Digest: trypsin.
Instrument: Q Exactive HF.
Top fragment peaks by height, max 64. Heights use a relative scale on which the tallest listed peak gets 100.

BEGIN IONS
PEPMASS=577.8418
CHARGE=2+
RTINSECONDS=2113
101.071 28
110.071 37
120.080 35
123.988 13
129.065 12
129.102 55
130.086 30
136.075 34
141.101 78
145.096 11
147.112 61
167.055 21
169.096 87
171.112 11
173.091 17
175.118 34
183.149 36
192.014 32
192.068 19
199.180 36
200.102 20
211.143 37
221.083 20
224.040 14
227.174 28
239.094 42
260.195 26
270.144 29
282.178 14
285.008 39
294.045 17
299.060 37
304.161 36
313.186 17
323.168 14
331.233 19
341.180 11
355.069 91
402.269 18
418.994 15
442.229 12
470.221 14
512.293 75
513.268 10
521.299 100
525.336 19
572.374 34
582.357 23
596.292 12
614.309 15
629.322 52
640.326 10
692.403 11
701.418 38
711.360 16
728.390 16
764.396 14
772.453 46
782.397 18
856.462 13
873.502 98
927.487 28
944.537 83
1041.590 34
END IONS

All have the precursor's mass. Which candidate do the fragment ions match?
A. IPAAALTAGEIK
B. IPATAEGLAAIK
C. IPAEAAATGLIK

B, sequence IPATAEGLAAIK. The counts of b and y ions that match are 8 for A, 14 for B and 9 for C.

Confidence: very high, 99%
Marked peaks:
- 129.102: y1-H2O
- 130.086: y1-NH3
- 147.112: y1
- 183.149: a2
- 211.143: b2
- 260.195: y2
- 270.144: int(PAT)
- 282.178: b3
- 313.186: int(GLAA)
- 331.233: y3
- 341.180: int(PATA)
- 402.269: y4
- 470.221: int(PATAE)
- 512.293: y11-H2O^2+
- 521.299: y11^2+
- 572.374: y6
- 640.326: b7
- 701.418: y7
- 772.453: y8
- 873.502: y9
- 944.537: y10
- 1041.590: y11